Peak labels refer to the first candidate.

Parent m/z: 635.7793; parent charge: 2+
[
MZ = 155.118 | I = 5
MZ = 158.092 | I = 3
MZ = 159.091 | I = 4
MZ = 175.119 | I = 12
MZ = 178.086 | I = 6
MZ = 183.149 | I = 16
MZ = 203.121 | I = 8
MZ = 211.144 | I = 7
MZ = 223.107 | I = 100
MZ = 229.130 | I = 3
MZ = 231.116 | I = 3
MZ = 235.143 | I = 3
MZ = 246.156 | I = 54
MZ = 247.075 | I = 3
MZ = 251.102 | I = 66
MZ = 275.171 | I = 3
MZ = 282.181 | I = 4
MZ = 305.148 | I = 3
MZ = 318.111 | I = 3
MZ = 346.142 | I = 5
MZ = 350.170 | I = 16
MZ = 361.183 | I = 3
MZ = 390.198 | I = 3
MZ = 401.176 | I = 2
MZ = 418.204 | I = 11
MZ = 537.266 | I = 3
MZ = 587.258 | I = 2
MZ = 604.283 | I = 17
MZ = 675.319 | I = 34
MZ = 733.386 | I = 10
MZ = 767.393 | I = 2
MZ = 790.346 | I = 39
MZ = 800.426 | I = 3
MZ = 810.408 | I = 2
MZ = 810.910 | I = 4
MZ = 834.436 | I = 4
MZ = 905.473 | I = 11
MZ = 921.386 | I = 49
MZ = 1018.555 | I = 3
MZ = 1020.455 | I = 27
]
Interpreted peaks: y1 +R (175.12), y2 +A (246.16), y3 +D (361.18), y4 +G (418.20), y5 +W (604.28), y6 +A (675.32), y7 +D (790.35), y8 +M (921.39), y9 +V (1020.46), b2 +SY (251.10), b3 +V (350.17), y1-NH3 (158.09), y2-NH3 (229.13), y4-NH3 (401.18), y5-NH3 (587.26), a2 (223.11), VM-CO internal (203.12), VM internal (231.12), MD internal (247.08), MDA internal (318.11), VMD internal (346.14), imm(W) (159.09)
Shortlist: {"SYVMDAWGDAR": "99%"}
Monoisotopic mass: 1269.5448 Da | Bonds covered: 9 of 10 | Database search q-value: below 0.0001 | Protein: Saccharopine dehydrogenase, putative (SPO3309, Q5LNA3) | Taxon: Ruegeria pomeroyi | Observed mass: 1269.544 Da
Likely interfering peptide: GVPIATPVFDGAK, charge 2, m/z 636.35; its peaks: y3 (275.17), y4 (390.20), y5 (537.27), y7 (733.39), y8 (834.44), y9 (905.47), y10 (1018.56)

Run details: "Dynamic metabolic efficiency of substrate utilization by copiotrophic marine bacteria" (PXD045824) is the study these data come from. The study's record names Alteromonas macleodii and Ruegeria pomeroyi DSS-3. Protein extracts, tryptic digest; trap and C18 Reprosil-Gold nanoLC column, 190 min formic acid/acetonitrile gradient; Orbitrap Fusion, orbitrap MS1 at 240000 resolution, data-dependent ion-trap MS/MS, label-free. Sample conditions: strain: DSS-3; material: cells; medium: acetate. For digestion, trypsin was used. Acquisition was done on Orbitrap Fusion.